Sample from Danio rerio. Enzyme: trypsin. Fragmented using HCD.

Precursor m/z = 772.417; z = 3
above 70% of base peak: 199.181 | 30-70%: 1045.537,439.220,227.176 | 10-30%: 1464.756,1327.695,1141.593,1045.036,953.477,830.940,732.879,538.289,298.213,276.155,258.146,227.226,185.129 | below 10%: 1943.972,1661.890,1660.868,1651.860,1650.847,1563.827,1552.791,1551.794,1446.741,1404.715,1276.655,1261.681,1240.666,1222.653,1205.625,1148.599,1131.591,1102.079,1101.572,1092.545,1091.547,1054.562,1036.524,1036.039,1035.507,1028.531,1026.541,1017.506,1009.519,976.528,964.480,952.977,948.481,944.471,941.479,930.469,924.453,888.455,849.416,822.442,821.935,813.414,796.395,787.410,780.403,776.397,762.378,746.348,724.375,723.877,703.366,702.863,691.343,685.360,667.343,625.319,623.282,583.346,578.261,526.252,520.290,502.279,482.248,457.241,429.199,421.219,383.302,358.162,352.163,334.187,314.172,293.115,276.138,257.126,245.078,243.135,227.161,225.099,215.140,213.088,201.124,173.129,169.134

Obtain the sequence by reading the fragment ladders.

Precursor (3+) at m/z 772.417: neutral mass 2314.229 Da.

With water plus a proton (19.018) as the starting point, the y ladder from the C-terminus reads:
y2 276.155: +257.137 = a gap that fits E + K, or R + T (order open)
y3 439.220: +163.065 = Y
y4 538.289: +99.069 = V
y5 685.360: +147.071 = F
y6 813.414: +128.054 = Q
y7 941.479: +128.065 = Q
y8 1054.562: +113.083 = L/I
y9 1141.593: +87.031 = S
y10 1240.666: +99.073 = V
y11 1327.695: +87.029 = S
y12 1464.756: +137.061 = H
y13 1563.827: +99.071 = V
y14 1660.868: +97.041 = P
Final y -> MH+: 654.37 = an open gap

Here is the b series, read from the N-terminus and starting from a proton (1.007):
b2 227.176: +226.169 = perhaps L/I + L/I
b3 298.213: +71.037 = A
b 1261.681: +963.468 = an open gap

Across the two ladders, b 298.213 to the complement of y 1660.868: 357.16 = an open gap

From these steps alone: {226.169}A{357.16}PVHSVSLQQFVY{257.137}. Mass does not tell L from I, so L stands for either.

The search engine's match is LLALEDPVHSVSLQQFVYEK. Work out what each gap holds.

226.169 Da is LL, whose residues add up to 226.168.
357.16 Da is LED, whose residues add up to 357.154.
257.137 Da is EK, whose residues add up to 257.138.
Its calculated mass is 2314.221 Da, and the precursor gives 2314.229.

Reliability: 0.99
Identified fragments: 276.155 (y2), 439.220 (y3), 538.289 (y4), 685.360 (y5), 813.414 (y6), 941.479 (y7), 1054.562 (y8), 1141.593 (y9), 1240.666 (y10), 1327.695 (y11), 1464.756 (y12), 732.879 (y12(2+)), 1563.827 (y13), 1660.868 (y14), 830.940 (y14(2+)), 888.455 (y15(2+)), 952.977 (y16(2+)), 1009.519 (y17(2+)), 1045.036 (y18(2+)), 1101.572 (y19(2+)), 227.176 (b2), 298.213 (b3), 1261.681 (b12), 258.146 (y2-18), 667.343 (y5-18), 796.395 (y6-17), 924.453 (y7-17), 1222.653 (y10-18), 1446.741 (y12-18), 723.877 (y12-18(2+)), 821.935 (y14-18(2+)), 944.471 (y16-17(2+)), 1036.039 (y18-18(2+)), 1036.524 (y18-17(2+)), 199.181 (a2), 173.129 (int(SL-28)), 185.129 (int(LA)), 201.124 (int(SL)), 213.088 (int(DP)), 215.140 (int(LE-28)), 225.099 (int(HS)), 243.135 (int(LE)), 245.078 (int(ED)), 257.126 (int(QQ)), 293.115 (int(YE)), 314.172 (int(ALE)), 334.187 (int(PVH)), 358.162 (int(LED)), 421.219 (int(PVHS)), 429.199 (int(ALED)), 457.241 (int(SLQQ)), 520.290 (int(PVHSV)), 724.375 (y12-18(2+) M+1), 822.442 (y14-18(2+) M+1), 1045.537 (y18(2+) M+1), 1102.079 (y19(2+) M+1)